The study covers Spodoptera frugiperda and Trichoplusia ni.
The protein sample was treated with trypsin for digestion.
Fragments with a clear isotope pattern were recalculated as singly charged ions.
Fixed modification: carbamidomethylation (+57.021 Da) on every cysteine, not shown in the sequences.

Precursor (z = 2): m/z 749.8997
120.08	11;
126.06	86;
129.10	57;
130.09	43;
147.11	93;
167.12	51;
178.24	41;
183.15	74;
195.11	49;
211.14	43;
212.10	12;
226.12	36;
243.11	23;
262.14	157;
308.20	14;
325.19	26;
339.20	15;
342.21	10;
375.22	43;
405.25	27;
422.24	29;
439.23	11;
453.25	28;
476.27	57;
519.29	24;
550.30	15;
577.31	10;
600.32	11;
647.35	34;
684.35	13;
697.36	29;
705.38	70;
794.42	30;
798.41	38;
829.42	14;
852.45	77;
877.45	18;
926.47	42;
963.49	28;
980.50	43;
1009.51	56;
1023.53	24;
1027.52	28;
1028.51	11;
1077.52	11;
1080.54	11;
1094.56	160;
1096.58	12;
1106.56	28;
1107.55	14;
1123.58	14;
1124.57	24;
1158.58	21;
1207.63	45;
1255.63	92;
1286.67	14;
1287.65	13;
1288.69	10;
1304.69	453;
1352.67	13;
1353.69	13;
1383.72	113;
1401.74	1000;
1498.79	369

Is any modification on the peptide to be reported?
Modifications to report: none.

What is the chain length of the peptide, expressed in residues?
Length: 13 residues.

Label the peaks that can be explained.
  147.11 y1
  262.14 y2
  375.22 y3
  476.27 y4
  705.38 y6
  852.45 y7
  980.50 y8
  1094.56 y9
  1207.63 y10
  1304.69 y11
  1401.74 y12
  195.11 b2
  405.25 b4
  519.29 b5
  647.35 b6
  794.42 b7
  1023.53 b9
  1124.57 b10
  129.10 y1-H2O
  130.09 y1-NH3
  963.49 y8-NH3
  1077.52 y9-NH3
  1286.67 y11-H2O
  1287.65 y11-NH3
  1383.72 y12-H2O
  877.45 b8-H2O
  1106.56 b10-H2O
  1107.55 b10-NH3
  167.12 a2
  1096.58 a10
  1498.79 precursor
  183.15 int PI-CO
  211.14 int PI
  243.11 int NQ
  308.20 int PPI
  325.19 int PIN
  422.24 int PPIN
  453.25 int PINQ
  550.30 int PPINQ
  600.32 int PINQF
  120.08 imm(F)

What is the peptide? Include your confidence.
1. PPPINQFTQTLDK: 99%

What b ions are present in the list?
b2, b4, b5, b6, b7, b9 and b10.

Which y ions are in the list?
y1, y2, y3, y4, y6, y7, y8, y9, y10, y11 and y12.